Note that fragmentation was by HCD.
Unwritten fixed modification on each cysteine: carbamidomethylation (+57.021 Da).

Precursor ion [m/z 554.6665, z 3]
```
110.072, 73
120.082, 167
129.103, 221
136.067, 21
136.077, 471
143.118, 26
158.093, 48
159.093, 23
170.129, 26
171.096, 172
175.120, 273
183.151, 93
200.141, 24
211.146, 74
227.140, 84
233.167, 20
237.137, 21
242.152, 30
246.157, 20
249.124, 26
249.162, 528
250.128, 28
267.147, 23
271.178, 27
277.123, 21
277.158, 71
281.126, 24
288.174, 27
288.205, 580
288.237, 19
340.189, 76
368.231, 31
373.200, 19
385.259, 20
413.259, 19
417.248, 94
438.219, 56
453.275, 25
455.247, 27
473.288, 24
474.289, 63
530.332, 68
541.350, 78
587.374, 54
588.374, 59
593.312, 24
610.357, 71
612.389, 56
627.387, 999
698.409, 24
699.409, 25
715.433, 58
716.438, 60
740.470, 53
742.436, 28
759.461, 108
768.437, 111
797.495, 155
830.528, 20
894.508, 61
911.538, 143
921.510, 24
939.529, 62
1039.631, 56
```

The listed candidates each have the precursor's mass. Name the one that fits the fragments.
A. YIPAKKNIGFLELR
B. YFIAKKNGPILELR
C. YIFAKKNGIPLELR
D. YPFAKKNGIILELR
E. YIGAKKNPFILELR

Answer C: YIFAKKNGIPLELR. The b and y ions that match come to 5 for A, 8 for B, 10 for C, 4 for D and 5 for E.

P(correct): 99%
What each peak is: 175.120 (y1), 288.205 (y2), 417.248 (y3), 530.332 (y4), 627.387 (y5), 740.470 (y6), 797.495 (y7), 911.538 (y8), 1039.631 (y9), 277.158 (b2), 158.093 (y1-NH3), 271.178 (y2-NH3), 610.357 (y5-NH3), 894.508 (y8-NH3), 249.162 (a2), 183.151 (internal IP-CO), 200.141 (internal AK), 211.146 (internal IP), 340.189 (internal PLE), 453.275 (internal IPLE), 120.082 (imm(F)), 136.077 (imm(Y))